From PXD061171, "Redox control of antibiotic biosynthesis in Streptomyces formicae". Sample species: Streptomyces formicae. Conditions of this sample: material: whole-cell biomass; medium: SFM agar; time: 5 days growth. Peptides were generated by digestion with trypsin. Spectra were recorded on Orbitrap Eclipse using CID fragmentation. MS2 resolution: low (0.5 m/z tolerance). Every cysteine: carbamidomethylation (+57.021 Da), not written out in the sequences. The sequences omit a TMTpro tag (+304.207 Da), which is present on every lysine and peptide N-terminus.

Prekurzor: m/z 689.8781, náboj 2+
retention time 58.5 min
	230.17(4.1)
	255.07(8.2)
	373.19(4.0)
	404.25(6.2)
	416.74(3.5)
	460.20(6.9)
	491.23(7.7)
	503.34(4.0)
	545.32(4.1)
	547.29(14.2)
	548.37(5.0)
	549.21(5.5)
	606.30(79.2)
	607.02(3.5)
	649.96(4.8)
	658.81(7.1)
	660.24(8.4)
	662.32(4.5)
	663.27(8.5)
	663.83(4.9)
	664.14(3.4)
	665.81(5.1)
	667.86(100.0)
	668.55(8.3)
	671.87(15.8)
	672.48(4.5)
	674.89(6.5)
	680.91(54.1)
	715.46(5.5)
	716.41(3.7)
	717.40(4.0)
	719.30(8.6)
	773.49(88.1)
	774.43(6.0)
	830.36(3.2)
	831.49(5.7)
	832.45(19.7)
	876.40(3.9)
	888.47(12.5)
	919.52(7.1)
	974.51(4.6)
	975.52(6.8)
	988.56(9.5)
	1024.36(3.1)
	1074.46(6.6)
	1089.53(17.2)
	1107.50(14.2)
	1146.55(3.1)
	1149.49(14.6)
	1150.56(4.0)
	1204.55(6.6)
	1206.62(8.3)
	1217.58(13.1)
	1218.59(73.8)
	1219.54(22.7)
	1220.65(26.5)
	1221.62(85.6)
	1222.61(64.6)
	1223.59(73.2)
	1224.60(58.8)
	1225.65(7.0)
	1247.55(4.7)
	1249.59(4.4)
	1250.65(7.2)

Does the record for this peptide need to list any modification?
No, nothing to report.

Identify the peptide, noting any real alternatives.
GEDLLSSTPR (prob. 99%)

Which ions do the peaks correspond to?
255.07,y2-17
373.19,y3
460.20,y4
491.23,b2
547.29,y5
548.37,y5 iso1
606.30,b3
660.24,y6
680.91,p-18^2
719.30,b4
773.49,y7
774.43,y7 iso1
832.45,b5
888.47,y8
919.52,b6
988.56,b7-18
1089.53,b8-18
1107.50,b8
1204.55,b9